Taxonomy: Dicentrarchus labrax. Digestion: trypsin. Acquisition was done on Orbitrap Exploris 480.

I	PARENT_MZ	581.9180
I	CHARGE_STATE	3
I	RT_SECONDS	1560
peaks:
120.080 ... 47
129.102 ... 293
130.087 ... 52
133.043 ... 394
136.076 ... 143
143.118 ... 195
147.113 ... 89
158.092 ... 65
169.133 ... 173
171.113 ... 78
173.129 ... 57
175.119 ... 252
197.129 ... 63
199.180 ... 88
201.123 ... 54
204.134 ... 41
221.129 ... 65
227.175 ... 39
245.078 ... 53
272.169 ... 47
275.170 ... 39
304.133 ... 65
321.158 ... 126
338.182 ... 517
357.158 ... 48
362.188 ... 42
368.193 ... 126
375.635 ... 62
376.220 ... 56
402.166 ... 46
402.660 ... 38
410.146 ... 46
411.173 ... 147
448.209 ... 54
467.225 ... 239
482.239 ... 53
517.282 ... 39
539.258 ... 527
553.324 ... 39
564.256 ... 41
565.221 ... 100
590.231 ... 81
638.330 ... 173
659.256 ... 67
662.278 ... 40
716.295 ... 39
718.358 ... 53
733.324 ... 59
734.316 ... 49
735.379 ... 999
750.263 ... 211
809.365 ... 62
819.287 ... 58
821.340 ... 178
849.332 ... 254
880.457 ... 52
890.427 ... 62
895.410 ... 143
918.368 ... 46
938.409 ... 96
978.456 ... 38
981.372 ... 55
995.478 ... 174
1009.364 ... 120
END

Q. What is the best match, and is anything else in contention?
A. GTRC(+57.02)DC(+57.02)VC(+57.02)PVGYSGR, 99%

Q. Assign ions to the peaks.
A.
133.043,imm. C(cam)
136.076,imm. Y
158.092,b3++
169.133,int. PV-CO
175.119,y1
197.129,int. PV
357.158,int. VC(+57.02)P
368.193,y7++
375.635,b6++
448.209,y8++
482.239,y4
539.258,y5
590.231,b5
638.330,y6
718.358,y7-NH3
735.379,y7
750.263,b6
821.340,a7
849.332,b7
895.410,y8
981.372,a8
1009.364,b8

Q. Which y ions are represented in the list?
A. y1, y4, y5, y6, y7 and y8.

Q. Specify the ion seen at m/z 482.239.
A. Ion: y4. m/z: 482.239. Corresponds to the last 4 residues (YSGR), charge 1+.

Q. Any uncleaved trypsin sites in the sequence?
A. missed=1; after R3.

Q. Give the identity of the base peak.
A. m/z 735.379 is due to y7, that is, the last 7 residues (PVGYSGR), charge 1+.